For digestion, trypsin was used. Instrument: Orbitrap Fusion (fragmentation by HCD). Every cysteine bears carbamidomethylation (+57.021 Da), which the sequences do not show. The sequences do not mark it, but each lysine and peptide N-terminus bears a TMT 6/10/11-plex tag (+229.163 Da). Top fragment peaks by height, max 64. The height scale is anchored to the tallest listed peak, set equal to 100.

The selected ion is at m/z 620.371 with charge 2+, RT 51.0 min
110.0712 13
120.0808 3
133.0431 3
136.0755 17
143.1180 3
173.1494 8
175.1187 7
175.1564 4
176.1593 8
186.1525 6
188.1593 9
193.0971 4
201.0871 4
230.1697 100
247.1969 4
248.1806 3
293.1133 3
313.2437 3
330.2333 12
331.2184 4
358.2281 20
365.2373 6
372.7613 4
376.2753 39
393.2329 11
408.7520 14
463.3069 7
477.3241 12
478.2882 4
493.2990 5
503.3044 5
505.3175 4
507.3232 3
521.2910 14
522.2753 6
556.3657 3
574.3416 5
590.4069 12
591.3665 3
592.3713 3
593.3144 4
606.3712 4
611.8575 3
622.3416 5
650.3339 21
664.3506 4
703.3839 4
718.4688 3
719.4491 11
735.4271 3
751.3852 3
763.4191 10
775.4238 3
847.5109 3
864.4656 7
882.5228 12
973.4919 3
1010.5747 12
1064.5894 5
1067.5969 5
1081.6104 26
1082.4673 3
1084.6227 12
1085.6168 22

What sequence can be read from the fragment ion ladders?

Neutral mass 1238.727 Da (precursor m/z 620.371, 2+).

Beginning at water plus a proton (19.018), read the y ions from the C-terminus:
y1 376.2753: +357.2575 = K(+229.16)
y ion 718.4688: +342.1935 = a gap that may be R + W (this step gives no order)
y ion 847.5109: +129.0421 = E
The whole peptide (MH+) lies 392.22 above the last y ion, matching Y with the terminal +229.16

b ions: N-terminus first, starting mass one proton (1.007):
b1 393.2329: +392.2256 = Y with the terminal +229.16
b2 522.2753: +129.0424 = E
b3 593.3144: +71.0391 = A
b4 664.3506: +71.0362 = A
b5 751.3852: +87.0346 = S
b6 864.4656: +113.0804 = L/I
MH+ less water exceeds the last b ion by 357.26, corresponding to K(+229.16)

The peptide YEAASLK is the match, with a theoretical mass of 1238.728 Da. The steps do not tell L from I, so the letters chosen there are not shown by the ladders.

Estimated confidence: 99%
Peak assignments:
* 376.2753 = y1
* 718.4688 = y5
* 847.5109 = y6
* 393.2329 = b1
* 522.2753 = b2
* 593.3144 = b3
* 664.3506 = b4
* 751.3852 = b5
* 864.4656 = b6
* 365.2373 = a1
* 611.8575 = p-17^2
* 136.0755 = imm(Y)
* 230.1697 = cleaved tag